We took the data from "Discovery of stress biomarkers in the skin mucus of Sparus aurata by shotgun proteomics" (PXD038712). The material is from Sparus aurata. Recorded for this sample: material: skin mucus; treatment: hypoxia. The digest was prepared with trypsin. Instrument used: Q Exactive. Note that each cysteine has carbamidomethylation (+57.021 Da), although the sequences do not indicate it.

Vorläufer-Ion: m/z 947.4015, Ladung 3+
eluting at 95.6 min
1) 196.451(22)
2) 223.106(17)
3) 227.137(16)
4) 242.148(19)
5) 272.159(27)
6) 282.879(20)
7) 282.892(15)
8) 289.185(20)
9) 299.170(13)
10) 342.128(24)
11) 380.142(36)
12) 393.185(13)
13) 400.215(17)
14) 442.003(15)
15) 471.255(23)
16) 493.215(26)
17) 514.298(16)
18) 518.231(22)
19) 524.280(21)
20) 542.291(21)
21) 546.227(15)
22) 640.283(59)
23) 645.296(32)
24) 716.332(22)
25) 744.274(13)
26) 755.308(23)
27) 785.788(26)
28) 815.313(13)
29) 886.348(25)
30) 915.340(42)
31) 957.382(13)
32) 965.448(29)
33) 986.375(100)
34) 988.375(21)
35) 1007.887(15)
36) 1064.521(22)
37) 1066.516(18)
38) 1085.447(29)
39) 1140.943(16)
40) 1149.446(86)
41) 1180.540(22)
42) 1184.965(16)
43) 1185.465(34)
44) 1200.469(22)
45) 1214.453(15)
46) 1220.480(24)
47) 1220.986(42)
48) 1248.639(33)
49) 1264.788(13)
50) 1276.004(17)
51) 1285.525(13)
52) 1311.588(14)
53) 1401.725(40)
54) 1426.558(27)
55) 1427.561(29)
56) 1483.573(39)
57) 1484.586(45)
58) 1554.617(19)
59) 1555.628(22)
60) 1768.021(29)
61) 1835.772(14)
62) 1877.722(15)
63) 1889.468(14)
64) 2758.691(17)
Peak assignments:
m/z 242.148: int(LQ)
m/z 272.159: b3
m/z 299.170: int(GLQ)
m/z 342.128: int(PED)
m/z 400.215: b4
m/z 471.255: b5
m/z 493.215: y4
m/z 514.298: a6
m/z 524.280: b6-18
m/z 542.291: b6
m/z 640.283: y5
m/z 744.274: int(PADHCY)
m/z 755.308: y6
m/z 915.340: y7
m/z 986.375: y8
m/z 1007.887: y17^2
m/z 1085.447: y9
m/z 1140.943: y20-17^2
m/z 1149.446: y20^2
m/z 1184.965: y21^2
m/z 1185.465: y21^2+i
m/z 1200.469: y10
m/z 1220.480: y22^2
m/z 1220.986: y22^2+i
m/z 1276.004: y23-17^2
m/z 1426.558: y12
m/z 1427.561: y12+i
m/z 1483.573: y13
m/z 1484.586: y13+i
m/z 1554.617: y14
m/z 1555.628: y14+i
m/z 1835.772: b18-18
m/z 1877.722: y16
Peptide call: TGLQAAPADHCYAGPEDVACDFCTGR as its M+1 isotope (90%)
Formula: C117H175N35O42S3
Theoretical neutral mass: 2838.1796 Da
Observed mass: 2839.183 Da (M+1 peak)
Order taken from the database: T1-L3, P7-D9, C11-Y12, P15-E16, C23-R26